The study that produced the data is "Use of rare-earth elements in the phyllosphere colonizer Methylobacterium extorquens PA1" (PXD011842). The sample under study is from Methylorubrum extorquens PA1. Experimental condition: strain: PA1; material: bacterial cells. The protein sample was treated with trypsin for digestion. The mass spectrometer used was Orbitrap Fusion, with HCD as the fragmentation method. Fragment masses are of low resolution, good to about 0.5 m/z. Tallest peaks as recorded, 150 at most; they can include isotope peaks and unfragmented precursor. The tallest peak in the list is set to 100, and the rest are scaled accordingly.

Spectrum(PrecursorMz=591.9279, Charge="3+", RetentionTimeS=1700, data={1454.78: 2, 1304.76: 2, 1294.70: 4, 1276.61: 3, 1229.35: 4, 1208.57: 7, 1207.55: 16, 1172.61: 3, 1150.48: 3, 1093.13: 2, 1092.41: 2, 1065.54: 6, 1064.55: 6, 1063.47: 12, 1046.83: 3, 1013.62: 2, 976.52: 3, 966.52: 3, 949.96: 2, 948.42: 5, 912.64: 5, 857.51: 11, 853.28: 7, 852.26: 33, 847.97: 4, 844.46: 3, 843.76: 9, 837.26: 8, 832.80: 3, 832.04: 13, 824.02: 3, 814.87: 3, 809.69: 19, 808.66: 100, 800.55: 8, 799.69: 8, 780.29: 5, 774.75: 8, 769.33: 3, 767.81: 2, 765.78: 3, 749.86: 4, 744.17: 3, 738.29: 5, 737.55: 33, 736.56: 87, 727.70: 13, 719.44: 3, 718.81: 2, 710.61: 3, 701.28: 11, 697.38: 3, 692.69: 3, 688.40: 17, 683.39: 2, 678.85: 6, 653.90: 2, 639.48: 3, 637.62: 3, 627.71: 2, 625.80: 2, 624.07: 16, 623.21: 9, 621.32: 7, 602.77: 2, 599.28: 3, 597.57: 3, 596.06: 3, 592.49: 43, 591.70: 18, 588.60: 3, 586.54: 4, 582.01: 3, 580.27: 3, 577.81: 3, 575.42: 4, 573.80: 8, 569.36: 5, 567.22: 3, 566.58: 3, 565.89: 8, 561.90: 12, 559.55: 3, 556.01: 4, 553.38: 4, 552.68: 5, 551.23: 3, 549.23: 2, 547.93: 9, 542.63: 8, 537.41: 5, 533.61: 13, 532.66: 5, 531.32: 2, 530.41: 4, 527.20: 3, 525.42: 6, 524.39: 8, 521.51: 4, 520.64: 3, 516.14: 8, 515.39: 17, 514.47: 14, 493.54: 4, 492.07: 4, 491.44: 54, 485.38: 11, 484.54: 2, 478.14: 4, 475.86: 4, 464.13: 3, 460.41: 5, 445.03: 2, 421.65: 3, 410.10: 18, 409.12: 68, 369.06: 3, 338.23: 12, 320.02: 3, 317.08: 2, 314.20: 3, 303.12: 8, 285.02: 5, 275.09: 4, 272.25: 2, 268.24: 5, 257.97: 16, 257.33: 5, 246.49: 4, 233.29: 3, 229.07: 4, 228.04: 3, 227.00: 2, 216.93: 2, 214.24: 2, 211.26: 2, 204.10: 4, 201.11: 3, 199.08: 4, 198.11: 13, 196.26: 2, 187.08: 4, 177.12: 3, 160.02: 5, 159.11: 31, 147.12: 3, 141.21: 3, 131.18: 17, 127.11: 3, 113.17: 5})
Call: ASGSPETDRAYDDYRA
Estimated probability: 99%
Mods: none | Explained intensity: 38% | Cleavages seen: 7 of 15 | Taxon: Methylorubrum extorquens | Observed mass: 1772.762 Da | Order not shown by the fragments: G3-S4, P5-E6, T7-D8, R9-D12, Y14-A16
Fragment assignments: y3 at 409.12, y4 at 524.39, y8(2+) at 515.39, y10(2+) at 623.21, y12(2+) at 736.56, y12(3+) at 491.44, y14(2+) at 808.66, y15(2+) at 852.26, b2 at 159.11, b4 at 303.12, b3-H2O at 198.11, a2 at 131.18, y3 M+1 at 410.10